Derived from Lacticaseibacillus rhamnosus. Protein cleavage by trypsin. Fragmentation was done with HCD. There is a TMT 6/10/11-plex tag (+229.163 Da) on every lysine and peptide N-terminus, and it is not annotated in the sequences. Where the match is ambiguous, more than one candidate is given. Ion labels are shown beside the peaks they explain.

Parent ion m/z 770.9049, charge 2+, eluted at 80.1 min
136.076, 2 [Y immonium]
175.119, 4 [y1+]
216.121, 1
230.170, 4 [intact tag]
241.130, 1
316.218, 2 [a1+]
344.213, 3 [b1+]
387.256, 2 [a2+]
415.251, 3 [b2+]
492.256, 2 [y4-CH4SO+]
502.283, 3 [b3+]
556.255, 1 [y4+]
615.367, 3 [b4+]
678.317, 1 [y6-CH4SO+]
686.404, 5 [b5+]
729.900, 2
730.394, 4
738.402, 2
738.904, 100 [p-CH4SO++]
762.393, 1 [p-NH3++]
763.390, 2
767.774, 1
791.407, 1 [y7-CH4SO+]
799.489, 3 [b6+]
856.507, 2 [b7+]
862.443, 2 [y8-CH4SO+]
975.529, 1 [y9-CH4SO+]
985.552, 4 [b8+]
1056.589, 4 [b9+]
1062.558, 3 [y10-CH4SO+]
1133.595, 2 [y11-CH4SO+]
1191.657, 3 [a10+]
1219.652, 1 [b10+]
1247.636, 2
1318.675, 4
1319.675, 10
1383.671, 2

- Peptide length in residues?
  12 amino acid residues.

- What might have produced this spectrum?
  NASLALGEAYM(ox)R, probability 99%

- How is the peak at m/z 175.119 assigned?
  That peak, m/z 175.119, is y1+: the last residue (R), charge 1+.